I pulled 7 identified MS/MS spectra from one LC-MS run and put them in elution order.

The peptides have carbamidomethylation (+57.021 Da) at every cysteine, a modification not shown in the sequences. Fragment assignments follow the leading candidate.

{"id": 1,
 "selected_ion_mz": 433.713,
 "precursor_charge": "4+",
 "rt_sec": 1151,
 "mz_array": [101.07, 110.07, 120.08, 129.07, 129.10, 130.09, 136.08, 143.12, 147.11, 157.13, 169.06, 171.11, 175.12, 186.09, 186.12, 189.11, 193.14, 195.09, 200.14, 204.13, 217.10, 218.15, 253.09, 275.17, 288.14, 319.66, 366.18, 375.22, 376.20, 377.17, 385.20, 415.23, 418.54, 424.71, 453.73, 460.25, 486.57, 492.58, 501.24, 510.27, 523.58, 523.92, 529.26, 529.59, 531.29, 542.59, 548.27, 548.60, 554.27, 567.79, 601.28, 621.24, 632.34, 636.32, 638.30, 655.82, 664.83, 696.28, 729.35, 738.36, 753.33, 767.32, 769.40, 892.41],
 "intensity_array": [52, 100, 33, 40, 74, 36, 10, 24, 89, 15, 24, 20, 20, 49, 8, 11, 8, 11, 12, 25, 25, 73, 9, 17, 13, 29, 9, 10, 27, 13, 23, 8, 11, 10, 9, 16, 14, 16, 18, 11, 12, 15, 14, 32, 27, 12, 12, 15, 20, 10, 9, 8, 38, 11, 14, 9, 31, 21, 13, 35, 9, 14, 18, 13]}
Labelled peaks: 147.11 = y1 +K | 204.13 = y2 +G | 275.17 = y3 +A | 460.25 = y5 +GQ | 531.29 = y6 +A | 632.34 = y7 +T | 769.40 = y8 +H | 385.20 = y8²⁺ | 453.73 = y9²⁺ +H | 510.27 = y10²⁺ +I | 567.79 = y11²⁺ +D | 636.32 = y12²⁺ +H | 664.83 = y13²⁺ +G | 738.36 = y14²⁺ +F | 492.58 = y14³⁺ | 554.27 = y16³⁺ +GQ | 129.07 = b2 +AG | 601.28 = b11²⁺ | 129.10 = y1-H2O | 130.09 = y1-NH3 | 186.12 = y2-H2O | 376.20 = y8-H2O²⁺ | 655.82 = y13-H2O²⁺ | 101.07 = a2 | 186.09 = internal GQ | 195.09 = internal GH | 253.09 = internal HD | 366.18 = internal HDI | 110.07 = immonium H | 120.08 = immonium F
Possible identities:
* AGQFGHDIHHTAGQAGK (99%)
Monoisotopic mass: 1730.8237 Da

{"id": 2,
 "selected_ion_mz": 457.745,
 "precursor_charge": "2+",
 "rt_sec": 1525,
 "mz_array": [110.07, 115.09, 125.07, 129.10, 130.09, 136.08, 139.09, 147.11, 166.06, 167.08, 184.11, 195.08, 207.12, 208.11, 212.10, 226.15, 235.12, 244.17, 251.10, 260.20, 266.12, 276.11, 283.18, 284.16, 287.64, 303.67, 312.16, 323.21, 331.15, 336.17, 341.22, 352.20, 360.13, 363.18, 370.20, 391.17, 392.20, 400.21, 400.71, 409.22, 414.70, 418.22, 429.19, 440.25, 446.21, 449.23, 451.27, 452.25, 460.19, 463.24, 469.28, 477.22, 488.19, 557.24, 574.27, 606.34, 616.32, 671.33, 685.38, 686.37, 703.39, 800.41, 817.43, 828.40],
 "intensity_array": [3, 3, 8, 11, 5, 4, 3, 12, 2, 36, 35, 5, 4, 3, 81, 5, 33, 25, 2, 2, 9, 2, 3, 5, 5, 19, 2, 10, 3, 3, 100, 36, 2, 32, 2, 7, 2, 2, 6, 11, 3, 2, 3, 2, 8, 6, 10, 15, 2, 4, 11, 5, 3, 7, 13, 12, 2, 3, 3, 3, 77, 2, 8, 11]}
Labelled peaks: 147.11 = y1 +K | 244.17 = y2 +P | 341.22 = y3 +P | 469.28 = y4 +Q | 606.34 = y5 +H | 303.67 = y5²⁺ | 703.39 = y6 +P | 352.20 = y6²⁺ | 817.43 = y7 +N | 409.22 = y7²⁺ | 212.10 = b2 +PN | 446.21 = b4 +PH | 574.27 = b5 +Q | 287.64 = b5²⁺ | 671.33 = b6 +P | 336.17 = b6²⁺ | 129.10 = y1-H2O | 130.09 = y1-NH3 | 226.15 = y2-H2O | 323.21 = y3-H2O | 451.27 = y4-H2O | 452.25 = y4-NH3 | 686.37 = y6-NH3 | 800.41 = y7-NH3 | 400.71 = y7-NH3²⁺ | 195.08 = b2-NH3 | 429.19 = b4-NH3 | 557.24 = b5-NH3 | 184.11 = a2 | 418.22 = a4 | 449.23 = prec-NH3²⁺ | 207.12 = internal PH-CO | 235.12 = internal PH | 266.12 = internal HQ | 363.18 = internal PHQ | 477.22 = internal NPHQ | 110.07 = immonium H
Possible identities:
* PNPHQPPK (99%)
Monoisotopic mass: 913.4770 Da

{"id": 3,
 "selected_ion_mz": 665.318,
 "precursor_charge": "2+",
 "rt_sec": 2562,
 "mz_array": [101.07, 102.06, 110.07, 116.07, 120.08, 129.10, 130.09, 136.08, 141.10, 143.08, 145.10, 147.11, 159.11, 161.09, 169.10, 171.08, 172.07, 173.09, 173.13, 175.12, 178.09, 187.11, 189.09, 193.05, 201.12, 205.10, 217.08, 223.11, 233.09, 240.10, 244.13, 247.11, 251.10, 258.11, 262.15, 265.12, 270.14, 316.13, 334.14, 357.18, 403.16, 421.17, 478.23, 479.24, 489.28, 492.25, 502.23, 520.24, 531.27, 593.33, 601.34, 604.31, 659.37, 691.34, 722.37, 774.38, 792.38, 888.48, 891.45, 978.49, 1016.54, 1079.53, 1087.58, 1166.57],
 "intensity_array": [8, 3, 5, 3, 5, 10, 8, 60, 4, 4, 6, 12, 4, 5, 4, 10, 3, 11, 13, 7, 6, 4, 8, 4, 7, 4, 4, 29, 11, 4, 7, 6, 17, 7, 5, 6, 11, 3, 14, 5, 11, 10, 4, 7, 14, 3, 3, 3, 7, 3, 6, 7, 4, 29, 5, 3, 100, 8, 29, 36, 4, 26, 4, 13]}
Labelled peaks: 175.12 = y1 +R | 262.15 = y2 +S | 489.28 = y4 +NL | 604.31 = y5 +D | 691.34 = y6 +S | 792.38 = y7 +T | 891.45 = y8 +V | 978.49 = y9 +S | 1079.53 = y10 +T | 1166.57 = y11 +S | 251.10 = b2 +YS | 774.38 = y7-H2O | 531.27 = y10-H2O²⁺ | 233.09 = b2-H2O | 334.14 = b3-H2O | 421.17 = b4-H2O | 520.24 = b5-H2O | 223.11 = a2 | 159.11 = internal SV-CO | 161.09 = internal ST-CO | 169.10 = internal SV-H2O | 171.08 = internal ST-H2O | 173.13 = internal VT-CO | 187.11 = internal SV | 189.09 = internal ST | 201.12 = internal VT | 136.08 = immonium Y
Possible identities:
* YSTSVTSDNLSR (99%)
Monoisotopic mass: 1328.6208 Da

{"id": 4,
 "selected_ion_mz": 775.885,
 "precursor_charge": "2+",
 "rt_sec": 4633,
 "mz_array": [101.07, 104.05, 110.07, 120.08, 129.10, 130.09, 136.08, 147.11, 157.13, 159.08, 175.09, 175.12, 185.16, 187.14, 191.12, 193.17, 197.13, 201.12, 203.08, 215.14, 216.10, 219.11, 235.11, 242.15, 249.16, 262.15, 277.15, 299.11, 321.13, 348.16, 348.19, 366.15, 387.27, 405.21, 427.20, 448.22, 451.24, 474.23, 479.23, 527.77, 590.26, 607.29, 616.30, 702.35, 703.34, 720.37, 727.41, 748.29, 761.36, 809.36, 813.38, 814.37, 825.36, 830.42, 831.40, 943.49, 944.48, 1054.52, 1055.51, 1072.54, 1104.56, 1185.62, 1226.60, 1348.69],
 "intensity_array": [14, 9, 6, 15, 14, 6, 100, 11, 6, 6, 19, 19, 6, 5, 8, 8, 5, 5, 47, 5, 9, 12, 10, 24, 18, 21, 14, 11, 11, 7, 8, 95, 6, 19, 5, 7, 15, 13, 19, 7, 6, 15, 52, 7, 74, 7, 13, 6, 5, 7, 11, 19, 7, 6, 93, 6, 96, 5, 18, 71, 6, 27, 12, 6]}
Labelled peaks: 175.12 = y1 +R | 262.15 = y2 +S | 448.22 = y4 +GQ(+0.98) | 616.30 = y6 +PA | 703.34 = y7 +S | 831.40 = y8 +Q | 944.48 = y9 +I | 1072.54 = y10 +Q | 1185.62 = y11 +L | 1348.69 = y12 +Y | 203.08 = b2 +MA | 366.15 = b3 +Y | 479.23 = b4 +L | 607.29 = b5 +Q | 720.37 = b6 +I | 813.38 = y8-H2O | 814.37 = y8-NH3 | 1054.52 = y10-H2O | 1055.51 = y10-NH3 | 527.77 = y10-H2O²⁺ | 590.26 = b5-NH3 | 830.42 = b7-H2O | 175.09 = a2 | 451.24 = a4 | 216.10 = internal QS | 235.11 = internal AY | 242.15 = internal LQ | 249.16 = internal YL-CO | 277.15 = internal YL | 348.19 = internal AYL | 405.21 = internal YLQ | 101.07 = immonium Q | 104.05 = immonium M | 136.08 = immonium Y
Possible identities:
* MAYLQIQSPAGQ(+0.98)SR (99%)
Monoisotopic mass: 1549.7559 Da

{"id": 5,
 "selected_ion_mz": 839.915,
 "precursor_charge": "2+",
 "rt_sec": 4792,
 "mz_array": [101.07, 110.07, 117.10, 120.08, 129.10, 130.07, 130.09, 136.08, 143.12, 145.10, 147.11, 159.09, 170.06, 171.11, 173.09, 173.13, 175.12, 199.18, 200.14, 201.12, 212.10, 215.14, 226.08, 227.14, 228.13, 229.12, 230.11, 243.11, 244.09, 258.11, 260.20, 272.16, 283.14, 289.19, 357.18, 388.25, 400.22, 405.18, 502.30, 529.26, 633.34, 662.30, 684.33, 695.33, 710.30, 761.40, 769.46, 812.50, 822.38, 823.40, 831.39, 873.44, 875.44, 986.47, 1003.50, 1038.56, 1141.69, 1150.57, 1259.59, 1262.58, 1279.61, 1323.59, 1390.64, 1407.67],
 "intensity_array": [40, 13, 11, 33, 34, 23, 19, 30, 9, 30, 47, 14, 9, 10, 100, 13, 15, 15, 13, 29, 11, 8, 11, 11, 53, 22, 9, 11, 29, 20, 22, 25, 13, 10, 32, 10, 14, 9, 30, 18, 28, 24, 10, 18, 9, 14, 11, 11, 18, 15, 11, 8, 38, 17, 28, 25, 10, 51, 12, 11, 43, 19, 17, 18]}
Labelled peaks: 147.11 = y1 +K | 260.20 = y2 +L | 388.25 = y3 +Q | 502.30 = y4 +N | 633.34 = y5 +M | 761.40 = y6 +Q | 875.44 = y7 +N | 1003.50 = y8 +Q | 1150.57 = y9 +F | 1279.61 = y10 +E | 1407.67 = y11 +Q | 173.09 = b2 +TA | 272.16 = b3 +V | 400.22 = b4 +Q | 529.26 = b5 +E | 129.10 = y1-H2O | 130.09 = y1-NH3 | 986.47 = y8-NH3 | 1262.58 = y10-NH3 | 1390.64 = y11-NH3 | 695.33 = y11-H2O²⁺ | 145.10 = a2 | 143.12 = internal AV-CO | 171.11 = internal AV | 200.14 = internal VQ-CO | 228.13 = internal VQ | 230.11 = internal QE-CO | 243.11 = internal QN | 258.11 = internal QE | 357.18 = internal VQE | 405.18 = internal QEF | 101.07 = immonium Q | 120.08 = immonium F
Possible identities:
* TAVQEFQNQMNQLK (99%)
Monoisotopic mass: 1677.8145 Da

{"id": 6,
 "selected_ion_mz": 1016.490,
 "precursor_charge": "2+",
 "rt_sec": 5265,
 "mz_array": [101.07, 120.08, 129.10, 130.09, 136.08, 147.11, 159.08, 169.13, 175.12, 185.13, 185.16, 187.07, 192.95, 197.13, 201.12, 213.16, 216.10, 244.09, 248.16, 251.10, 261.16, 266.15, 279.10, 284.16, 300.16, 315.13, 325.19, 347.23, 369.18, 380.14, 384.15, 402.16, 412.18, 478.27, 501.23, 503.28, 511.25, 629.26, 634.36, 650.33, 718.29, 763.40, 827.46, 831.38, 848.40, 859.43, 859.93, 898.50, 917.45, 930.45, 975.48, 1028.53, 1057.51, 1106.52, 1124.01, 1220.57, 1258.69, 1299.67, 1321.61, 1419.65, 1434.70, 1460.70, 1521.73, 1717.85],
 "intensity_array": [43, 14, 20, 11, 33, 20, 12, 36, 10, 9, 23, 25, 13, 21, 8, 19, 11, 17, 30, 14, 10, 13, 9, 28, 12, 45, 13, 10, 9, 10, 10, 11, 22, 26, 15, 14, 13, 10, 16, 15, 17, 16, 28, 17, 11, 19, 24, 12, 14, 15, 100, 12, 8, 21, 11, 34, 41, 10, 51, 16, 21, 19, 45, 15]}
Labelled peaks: 147.11 = y1 +K | 248.16 = y2 +T | 347.23 = y3 +V | 478.27 = y4 +M | 634.36 = y6 +GV | 763.40 = y7 +E | 975.48 = y9 +PD | 1106.52 = y10 +M | 1220.57 = y11 +N | 1321.61 = y12 +T | 1434.70 = y13 +L | 1521.73 = y14 +S | 1717.85 = y16 +PV | 859.43 = y16²⁺ | 187.07 = b2 +AD | 315.13 = b3 +Q | 412.18 = b4 +P | 511.25 = b5 +V | 129.10 = y1-H2O | 130.09 = y1-NH3 | 159.08 = a2 | 169.13 = internal PV-CO | 197.13 = internal PV | 201.12 = internal SL | 216.10 = internal TN | 244.09 = internal DQ | 266.15 = internal PVS-H2O | 284.16 = internal PVS | 325.19 = internal QPV | 629.26 = internal PDEGVM | 101.07 = immonium Q | 859.93 = y16²⁺ 13C
Possible identities:
* ADQPVSLTNMPDEGVMVTK (99%)
Monoisotopic mass: 2030.9653 Da

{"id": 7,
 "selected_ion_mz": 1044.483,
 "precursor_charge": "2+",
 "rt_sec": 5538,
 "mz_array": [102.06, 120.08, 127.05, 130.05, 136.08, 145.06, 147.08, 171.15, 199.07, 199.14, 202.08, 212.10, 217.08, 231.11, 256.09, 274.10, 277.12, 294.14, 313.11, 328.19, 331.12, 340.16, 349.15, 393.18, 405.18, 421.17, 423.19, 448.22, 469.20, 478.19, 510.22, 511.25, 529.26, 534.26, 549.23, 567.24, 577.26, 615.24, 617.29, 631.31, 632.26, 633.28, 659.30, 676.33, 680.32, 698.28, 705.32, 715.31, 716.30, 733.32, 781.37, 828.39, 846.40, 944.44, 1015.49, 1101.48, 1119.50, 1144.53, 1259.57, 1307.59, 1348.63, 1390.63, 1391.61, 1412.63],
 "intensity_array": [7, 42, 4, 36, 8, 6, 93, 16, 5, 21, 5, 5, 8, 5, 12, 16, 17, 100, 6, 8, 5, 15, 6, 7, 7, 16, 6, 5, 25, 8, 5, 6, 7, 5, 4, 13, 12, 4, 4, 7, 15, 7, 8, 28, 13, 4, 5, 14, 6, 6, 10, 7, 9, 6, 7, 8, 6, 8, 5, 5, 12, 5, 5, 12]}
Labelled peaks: 147.08 = y1 +Q | 294.14 = y2 +F | 423.19 = y3 +E | 510.22 = y4 +S | 567.24 = y5 +G | 680.32 = y6 +L | 781.37 = y7 +T | 944.44 = y8 +Y | 1412.63 = y12 | 199.14 = b2 +VV | 328.19 = b3 +E | 529.26 = b5 +SN | 676.33 = b6 +F | 1015.49 = b9 +PNQ | 1144.53 = b10 +E | 1307.59 = b11 +Y | 130.05 = y1-NH3 | 277.12 = y2-NH3 | 405.18 = y3-H2O | 549.23 = y5-H2O | 511.25 = b5-H2O | 659.30 = b6-NH3 | 1390.63 = b12-H2O | 1391.61 = b12-NH3 | 171.15 = a2 | 127.05 = internal GS-H2O | 145.06 = internal GS | 199.07 = internal ES-H2O | 202.08 = internal SN | 212.10 = internal PN | 217.08 = internal ES | 256.09 = internal GSE-H2O | 274.10 = internal GSE | 313.11 = internal ESN-H2O | 331.12 = internal ESN | 340.16 = internal PNQ | 349.15 = internal SNF | 421.17 = internal QEY | 469.20 = internal PNQE | 478.19 = internal ESNF | 632.26 = internal PNQEY | 733.32 = internal PNQEYT | 102.06 = immonium E | 120.08 = immonium F | 136.08 = immonium Y
Possible identities:
* VVESNFPNQEYTLGSEFQ (99%)
Monoisotopic mass: 2086.9484 Da

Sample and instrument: This sample is of Homo sapiens origin. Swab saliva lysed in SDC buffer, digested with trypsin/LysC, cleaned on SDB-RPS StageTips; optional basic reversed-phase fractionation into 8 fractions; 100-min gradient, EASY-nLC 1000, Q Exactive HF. Experimental condition: material: saliva; clinical group: healthy; fraction: 5. Ions fragmented via HCD.